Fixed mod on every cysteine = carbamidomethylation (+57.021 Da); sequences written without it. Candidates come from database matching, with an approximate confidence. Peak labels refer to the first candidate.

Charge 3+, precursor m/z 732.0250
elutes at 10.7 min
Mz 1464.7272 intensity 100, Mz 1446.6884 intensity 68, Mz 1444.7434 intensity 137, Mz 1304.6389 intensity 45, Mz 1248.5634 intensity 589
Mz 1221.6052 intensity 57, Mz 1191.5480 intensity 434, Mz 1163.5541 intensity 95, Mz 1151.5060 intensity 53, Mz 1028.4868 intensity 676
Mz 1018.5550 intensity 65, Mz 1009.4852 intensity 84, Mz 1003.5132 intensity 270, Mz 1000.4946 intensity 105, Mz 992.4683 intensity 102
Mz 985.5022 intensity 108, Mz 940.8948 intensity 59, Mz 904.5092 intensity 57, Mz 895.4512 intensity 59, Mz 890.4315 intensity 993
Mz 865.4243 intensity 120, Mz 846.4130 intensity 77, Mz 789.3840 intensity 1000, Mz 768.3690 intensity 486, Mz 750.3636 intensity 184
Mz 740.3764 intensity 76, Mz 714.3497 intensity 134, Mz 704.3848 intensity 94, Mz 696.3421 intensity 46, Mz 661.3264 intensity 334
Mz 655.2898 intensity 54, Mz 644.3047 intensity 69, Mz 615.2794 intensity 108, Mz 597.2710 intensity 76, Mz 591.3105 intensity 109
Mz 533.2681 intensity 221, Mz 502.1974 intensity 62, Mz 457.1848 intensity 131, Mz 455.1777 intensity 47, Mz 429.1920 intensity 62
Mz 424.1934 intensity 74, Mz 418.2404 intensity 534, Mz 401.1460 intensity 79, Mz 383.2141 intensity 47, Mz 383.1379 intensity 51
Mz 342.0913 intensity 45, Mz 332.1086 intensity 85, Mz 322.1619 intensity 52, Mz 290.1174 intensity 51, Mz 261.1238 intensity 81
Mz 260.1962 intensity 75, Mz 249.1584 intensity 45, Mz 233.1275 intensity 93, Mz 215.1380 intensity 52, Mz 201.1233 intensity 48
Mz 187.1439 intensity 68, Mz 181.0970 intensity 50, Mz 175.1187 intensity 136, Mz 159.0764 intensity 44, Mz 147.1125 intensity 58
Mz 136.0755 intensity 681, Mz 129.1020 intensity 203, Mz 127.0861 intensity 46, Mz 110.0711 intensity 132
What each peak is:
110.0711 → imm. H
136.0755 → imm. Y
159.0764 → int(TG)
175.1187 → y1
187.1439 → int(TL-CO)
215.1380 → int(TL)
233.1275 → int(PY-CO)
261.1238 → int(PY)
322.1619 → y6-H2O++
418.2404 → y4
429.1920 → a4
457.1848 → b4
533.2681 → y5
644.3047 → y6-NH3
655.2898 → b6
661.3264 → y6
714.3497 → y7-H2O
740.3764 → a7
750.3636 → b7-H2O
768.3690 → b7
789.3840 → y8
865.4243 → b8
890.4315 → y9
985.5022 → y10-H2O
1000.4946 → a9
1003.5132 → y10
1028.4868 → b9
1163.5541 → a10
1191.5480 → b10
1304.6389 → b11
Match: MTSHPTLPYYLTGAQDGSVR
Confidence in the match: almost certain, 99%
Runners-up: none
PTMs: none; Formula: C96H148N26O31S; Monoisotopic mass: 2193.0525 Da; Intensity explained: 71%; Bond coverage: 12 of 19; Order not fixed by the main ion series: M1-H4, P5-T6, G13-A14, G17-V19

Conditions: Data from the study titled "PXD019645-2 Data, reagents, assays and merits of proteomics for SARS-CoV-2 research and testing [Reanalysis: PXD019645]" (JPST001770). Digested with trypsin. Acquired on Orbitrap Fusion Lumos.